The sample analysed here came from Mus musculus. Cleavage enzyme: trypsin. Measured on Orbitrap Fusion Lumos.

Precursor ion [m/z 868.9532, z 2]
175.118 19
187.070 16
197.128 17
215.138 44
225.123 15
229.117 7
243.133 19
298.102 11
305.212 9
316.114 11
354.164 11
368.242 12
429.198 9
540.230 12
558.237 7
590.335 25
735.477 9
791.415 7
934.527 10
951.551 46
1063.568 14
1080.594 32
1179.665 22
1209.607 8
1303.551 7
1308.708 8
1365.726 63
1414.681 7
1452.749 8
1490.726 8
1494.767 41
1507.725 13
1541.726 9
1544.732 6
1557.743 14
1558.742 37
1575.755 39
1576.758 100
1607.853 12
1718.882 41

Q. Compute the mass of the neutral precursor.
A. 1735.892 Da, i.e. (m/z − 1.00728) × 2.

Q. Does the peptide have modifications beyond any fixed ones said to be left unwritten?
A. Yes. Reportable: a TMTpro tag on K11.

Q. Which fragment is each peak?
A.
175.118	y1
735.477	y3
951.551	y5
1080.594	y6
1179.665	y7
590.335	y7^2+
1308.708	y8
1365.726	y9
1494.767	y10
1607.853	y11
243.133	b2
429.198	b4
558.237	b5
934.527	y5-17
1063.568	y6-17
225.123	b2-18
354.164	b3-18
540.230	b5-18
215.138	a2
187.070	EG internal
229.117	EV internal
298.102	EGE-18 internal
316.114	EGE internal
305.212	intact tag

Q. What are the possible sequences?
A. ELEGEVESEQK[TMTpro]R
Chance of being right: 0.99
Other possibilities: none

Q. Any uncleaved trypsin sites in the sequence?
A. The number of missed sites is 1: after K11.

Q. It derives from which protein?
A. Myosin-2 (Myh2, G3UW82), residues 1828 to 1839.